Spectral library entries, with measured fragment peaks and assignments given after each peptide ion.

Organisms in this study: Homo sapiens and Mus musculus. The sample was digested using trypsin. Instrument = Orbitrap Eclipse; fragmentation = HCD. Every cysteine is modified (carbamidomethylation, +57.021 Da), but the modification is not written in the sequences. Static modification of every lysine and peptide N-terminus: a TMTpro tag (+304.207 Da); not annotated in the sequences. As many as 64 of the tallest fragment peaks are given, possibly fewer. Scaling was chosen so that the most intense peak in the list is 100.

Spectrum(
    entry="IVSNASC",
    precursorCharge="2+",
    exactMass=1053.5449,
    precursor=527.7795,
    masses=[144.011,149.593,149.598,149.602,149.607,149.613,149.617,149.622,157.061,162.022,175.119,179.048,181.472,181.479,184.072,195.655,202.017,202.082,219.043,228.098,230.059,230.170,231.043,233.180,238.082,248.070,255.109,266.081,273.119,276.065,293.698,304.230,305.215,319.107,323.225,325.114,342.141,355.107,381.086,390.304,395.243,399.097,416.123,417.295,418.299,429.754,451.320,489.372,503.156,510.261,517.367,576.404,586.388,604.399,621.425,672.436,673.419,690.446,700.431,718.441,761.483,789.478,848.514,876.509],
    heights=[2,2,2,4,7,4,2,3,2,27,3,98,2,6,2,2,5,4,3,3,2,4,4,4,3,8,3,37,2,13,2,2,22,9,2,2,2,2,2,31,2,6,3,2,100,4,2,6,3,2,55,4,25,31,4,3,3,12,12,53,5,11,2,2],
    annotation=["","","","","","","","","","","","y1","","","internal SN-H2O","","","internal SN","","","","","","","","y2-H2O","internal SNA-H2O","y2","internal SNA","","","","intact tag","y3-H2O","","","","","","a1","","","","","b1","","","a2","","","b2","a3","b3-H2O","b3","","","","a4","b4-H2O","b4","a5","b5","a6","b6"]
)
Match confidence: 0.99

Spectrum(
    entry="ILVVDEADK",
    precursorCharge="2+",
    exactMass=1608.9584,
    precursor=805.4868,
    masses=[149.526,149.549,149.554,149.558,149.563,149.568,149.573,149.577,149.582,149.586,149.591,149.596,149.600,149.605,149.611,149.616,149.620,149.625,149.630,149.635,149.639,149.644,149.649,149.653,149.658,149.667,149.672,149.676,149.691,149.718,181.464,181.478,181.493,224.965,230.170,233.180,240.824,305.215,343.762,346.462,359.343,364.074,390.304,418.299,451.320,486.451,531.383,566.348,574.625,630.452,637.383,729.518,766.428,844.549,845.380,878.171,881.452,980.523,1066.174,1079.593,1111.067,1159.650,1192.674,1565.150],
    heights=[4,4,4,7,6,5,5,6,11,10,22,22,25,61,59,26,24,21,9,11,6,8,7,5,5,6,5,6,4,4,6,100,4,4,6,8,4,24,4,4,4,4,19,42,28,4,35,9,4,25,6,6,10,12,5,4,7,10,4,6,5,6,7,4],
    annotation=["","","","","","","","","","","","","","","","","","","","","","","","","","","","","","","","","","","","","","intact tag","","","","","a1","b1","y1","","b2","y2","","b3","y3","b4","y4","b5","","","y5","y6","","y7","","b8","y8",""]
)
Match confidence: 0.99

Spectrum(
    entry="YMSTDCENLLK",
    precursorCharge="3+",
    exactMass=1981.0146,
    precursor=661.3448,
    masses=[120.081,136.076,171.076,173.056,175.119,181.061,181.475,183.113,199.071,200.139,217.082,226.082,228.134,230.170,232.177,233.180,244.093,262.086,268.093,273.054,276.065,286.103,290.081,294.145,305.215,323.225,334.674,337.114,343.679,376.193,385.198,386.113,388.288,401.167,404.124,433.706,440.283,442.219,450.317,451.320,461.305,468.216,468.278,548.373,564.404,571.323,599.319,658.356,668.340,677.488,686.351,759.404,769.387,787.398,791.531,884.414,902.425,971.446,1034.460,1062.455,1100.489,1163.503,1191.497,1305.541],
    heights=[3,3,4,4,2,3,11,2,8,7,5,5,3,12,3,10,3,3,3,3,6,8,8,3,19,3,4,2,2,4,3,2,7,3,6,3,12,3,4,100,2,5,58,10,68,5,52,3,14,8,30,3,9,14,4,4,48,13,6,9,2,4,9,6],
    annotation=["","imm Y","","","","","","","internal TD-H2O","internal NL-CO","internal TD","internal EN-H2O","internal NL","","","","internal EN","internal CE-CO","","","internal DC","","internal CE","","intact tag","","","","","","","internal CEN-H2O","","","internal CEN","","a1","","","y1","","","b1","","y2","a2","b2","a3","b3-H2O","y3","b3","a4","b4-H2O","b4","y4","b5-H2O","b5","","a6","b6","","a7","b7","b8"]
)
Match confidence: 0.99